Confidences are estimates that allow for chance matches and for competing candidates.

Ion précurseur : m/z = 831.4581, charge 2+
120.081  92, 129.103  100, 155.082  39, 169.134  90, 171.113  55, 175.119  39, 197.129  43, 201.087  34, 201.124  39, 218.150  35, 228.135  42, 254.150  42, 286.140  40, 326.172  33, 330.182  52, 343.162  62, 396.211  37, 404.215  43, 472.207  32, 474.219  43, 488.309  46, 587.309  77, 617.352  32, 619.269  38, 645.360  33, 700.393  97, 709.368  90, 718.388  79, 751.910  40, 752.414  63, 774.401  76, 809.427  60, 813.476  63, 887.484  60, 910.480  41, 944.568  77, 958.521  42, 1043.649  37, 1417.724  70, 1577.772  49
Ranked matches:
- LGGDEFVLLTEKDIL: almost certain
Theoretical neutral mass: 1660.8924 Da
Precursor error: +5.6 ppm
Matched intensity: 39%
Backbone bonds with an ion: 9 of 14
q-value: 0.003
Order taken from the database: L1-G2, L8-T10, K12-D13
Fragment matches: 488.309: y4, 617.352: y5, 944.568: y8, 171.113: b2, 228.135: b3, 343.162: b4, 472.207: b5, 619.269: b6, 1417.724: b13, 709.368: b13^2+, 700.393: y6-H2O, 813.476: y7-H2O, 474.219: int. TEKD, 120.081: immonium F

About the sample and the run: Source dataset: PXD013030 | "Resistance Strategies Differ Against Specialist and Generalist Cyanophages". Experimental condition: organism: Synechococcus; treatment: cyanophage infection. Digestion was done with trypsin. Mass spectrometer Q Exactive, fragmentation HCD.